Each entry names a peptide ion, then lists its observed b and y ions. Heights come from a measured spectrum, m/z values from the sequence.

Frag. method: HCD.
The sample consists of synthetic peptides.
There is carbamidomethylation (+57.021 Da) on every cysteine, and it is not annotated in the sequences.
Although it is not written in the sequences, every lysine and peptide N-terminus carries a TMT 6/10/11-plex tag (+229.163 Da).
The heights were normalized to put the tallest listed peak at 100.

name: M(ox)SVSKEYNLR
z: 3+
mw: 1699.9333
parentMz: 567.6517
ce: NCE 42
masses: [175.119,288.203,377.206,402.246,464.238,504.302,526.309,563.306,565.309,568.823,569.825,619.359,650.338,662.875,694.352,707.376,1051.610,1138.642]
heights: [100,13,5,6,5,5,16,7,35,10,13,73,3,54,8,3,2,4]
label: ["y1+","y2+","b1+","y3+","b2+","b5++","y6++","b3+","y4+","b6++","y7++","y8++","b4+","y9++","y5+","b8++","y6+","y7+"]

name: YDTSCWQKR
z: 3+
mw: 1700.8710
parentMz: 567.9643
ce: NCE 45
masses: [175.119,266.692,330.721,393.234,423.761,503.776,508.260,532.377,547.292,597.816,609.308,655.330,660.435,696.340,846.515,856.371,1006.545,1042.450,1093.577,1170.509,1194.625,1309.652]
heights: [73,3,3,29,6,3,100,3,7,21,43,8,3,37,4,30,4,5,6,4,5,5]
label: ["y1+","y2++","y3++","b1+","y4++","y5++","b2+","y2+","y6++","y7++","b3+","y8++","y3+","b4+","y4+","b5+","y5+","b6+","y6+","b7+","y7+","y8+"]

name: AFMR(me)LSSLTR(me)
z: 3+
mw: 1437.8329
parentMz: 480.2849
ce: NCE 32
masses: [189.135,290.182,301.207,345.711,375.220,403.266,430.769,431.762,448.276,475.278,490.298,496.289,518.794,569.824,575.336,577.330,579.316,625.860,690.414]
heights: [100,8,15,3,33,17,4,4,44,26,41,9,20,19,41,78,35,64,43]
label: ["y1+","y2+","b1+","y6++","b4++","y3+","y7++","b5++","b2+","b6++","y4+","y8++","b7++","y9++","b8++","y5+","b3+","b9++","y6+"]

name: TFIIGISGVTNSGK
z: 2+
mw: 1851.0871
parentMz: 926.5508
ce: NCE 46
masses: [331.218,376.276,433.297,478.286,520.329,591.370,634.372,704.454,735.420,761.476,834.488,874.560,891.510,961.592,978.542,1018.613,1148.647]
heights: [78,27,15,100,13,47,8,18,8,18,1,2,3,1,3,2,2]
label: ["b1+","y1+","y2+","b2+","y3+","b3+","y4+","b4+","y5+","b5+","y6+","b6+","y7+","b7+","y8+","b8+","y10+"]

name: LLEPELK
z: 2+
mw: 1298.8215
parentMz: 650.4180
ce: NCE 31
masses: [343.254,358.231,376.276,456.338,489.360,585.381,618.402,715.455,811.476,844.498,924.560,957.582]
heights: [53,4,38,34,22,94,6,100,9,17,6,24]
label: ["b1+","y4++","y1+","b2+","y2+","b3+","y3+","y4+","b5+","y5+","b6+","y6+"]

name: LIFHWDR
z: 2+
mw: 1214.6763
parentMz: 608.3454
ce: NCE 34
masses: [175.119,290.146,307.146,343.254,370.736,437.222,456.338,463.776,476.225,521.290,603.407,613.284,740.466,760.353,873.437,926.545,1041.572]
heights: [100,5,2,42,15,1,31,8,6,27,34,10,26,16,20,3,33]
label: ["y1+","y2+","y4++","b1+","b4++","y6++","b2+","b5++","y3+","b6++","b3+","y4+","b4+","y5+","y6+","b5+","b6+"]

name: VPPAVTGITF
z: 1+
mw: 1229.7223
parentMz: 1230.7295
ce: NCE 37
masses: [166.086,267.134,329.239,426.291,538.287,594.381,637.356,693.450,794.497,805.445,851.519,902.498,964.603]
heights: [1,10,100,13,1,22,2,13,5,6,10,57,3]
label: ["y1+","y2+","b1+","b2+","y5+","b4+","y6+","b5+","b6+","y8+","b7+","y9+","b8+"]

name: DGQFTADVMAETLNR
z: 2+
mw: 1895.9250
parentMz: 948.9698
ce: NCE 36
masses: [175.119,289.162,345.197,402.219,503.294,530.277,632.336,677.346,703.373,778.393,834.414,849.430,933.482,964.457,1048.509,1063.526,1119.546,1194.566,1220.594,1265.603,1367.662,1394.646,1552.742]
heights: [100,9,90,28,51,61,9,29,14,18,17,17,79,91,11,29,14,13,15,5,10,7,11]
label: ["y1+","y2+","b1+","b2+","y4+","b3+","y5+","b4+","y6+","b5+","y7+","b6+","y8+","b7+","y9+","b8+","y10+","b9+","y11+","b10+","y12+","b11+","y14+"]

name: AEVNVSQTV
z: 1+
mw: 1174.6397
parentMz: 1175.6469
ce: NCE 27
masses: [301.207,347.193,430.250,434.225,529.318,643.361,647.336,742.430,746.404,829.462,875.447,957.520,1058.568]
heights: [9,1,30,1,43,57,1,100,1,43,1,57,49]
label: ["b1+","y3+","b2+","y4+","b3+","b4+","y6+","b5+","y7+","b6+","y8+","b7+","b8+"]

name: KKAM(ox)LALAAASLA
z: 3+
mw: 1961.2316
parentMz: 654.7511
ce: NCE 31
masses: [203.139,290.171,638.425,673.943,730.486,766.004,801.523,837.041,880.557]
heights: [66,9,6,28,47,75,91,81,100]
label: ["y2+","y3+","b5++","b6++","b7++","b8++","b9++","b10++","b11++"]

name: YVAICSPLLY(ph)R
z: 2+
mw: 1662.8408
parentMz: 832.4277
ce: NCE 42
masses: [175.119,393.234,418.149,492.302,531.233,563.339,676.423,741.370,828.402,836.454,923.486,988.432,1101.516,1133.623,1172.553,1271.622]
heights: [60,100,14,59,9,79,27,22,10,15,21,5,6,3,12,8]
label: ["y1+","b1+","y2+","b2+","y3+","b3+","b4+","y5+","y6+","b5+","b6+","y7+","y8+","b8+","y9+","y10+"]

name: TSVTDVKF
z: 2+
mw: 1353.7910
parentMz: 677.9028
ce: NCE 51
masses: [166.086,331.218,418.250,517.318,523.344,618.366,622.413,733.393,737.440]
heights: [13,76,78,26,21,19,12,100,9]
label: ["y1+","b1+","b2+","b3+","y2+","b4+","y3+","b5+","y4+"]

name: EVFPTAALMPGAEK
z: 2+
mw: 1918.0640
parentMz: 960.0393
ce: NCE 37
masses: [359.213,376.276,458.281,505.318,576.355,605.350,633.377,702.402,730.430,803.450,861.470,874.487,945.524,974.554,1045.591,1058.608,1116.628,1189.649,1217.676,1314.729,1461.797]
heights: [66,30,70,11,6,58,6,3,100,8,21,13,21,8,7,16,4,8,2,13,3]
label: ["b1+","y1+","b2+","y2+","y3+","b3+","y4+","b4+","y5+","b5+","y6+","b6+","b7+","y7+","y8+","b8+","y9+","b9+","y10+","y11+","y12+"]

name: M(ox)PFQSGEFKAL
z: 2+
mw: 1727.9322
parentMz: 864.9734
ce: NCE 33
masses: [377.206,560.397,676.874,707.465,763.908,799.426,893.529,980.561,1108.620,1352.741]
heights: [100,15,15,23,15,8,15,23,8,46]
label: ["b1+","y3+","y10++","y4+","b9++","b10++","y6+","y7+","y8+","y10+"]